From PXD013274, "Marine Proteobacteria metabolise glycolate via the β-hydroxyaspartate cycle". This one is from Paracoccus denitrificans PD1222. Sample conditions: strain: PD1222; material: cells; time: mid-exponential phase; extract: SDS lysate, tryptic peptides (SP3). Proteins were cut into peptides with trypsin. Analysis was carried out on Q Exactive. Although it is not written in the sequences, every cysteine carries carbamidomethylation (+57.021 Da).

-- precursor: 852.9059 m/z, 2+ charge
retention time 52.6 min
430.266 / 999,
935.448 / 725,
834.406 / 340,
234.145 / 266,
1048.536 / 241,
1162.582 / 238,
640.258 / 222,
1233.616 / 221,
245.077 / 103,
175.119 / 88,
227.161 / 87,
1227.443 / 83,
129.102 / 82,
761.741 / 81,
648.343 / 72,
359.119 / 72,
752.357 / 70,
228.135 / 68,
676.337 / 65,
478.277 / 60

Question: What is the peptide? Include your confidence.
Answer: GGIDEANITGESMPVSK
ID confidence: almost certain, 99%

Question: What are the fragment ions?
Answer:
* 234.145 = y2
* 430.266 = y4
* 648.343 = y6
* 834.406 = y8
* 935.448 = y9
* 1048.536 = y10
* 1162.582 = y11
* 1233.616 = y12
* 228.135 = b3
* 129.102 = y1-H2O
* 640.258 = b7-NH3
* 752.357 = b8-H2O
* 245.077 = int DE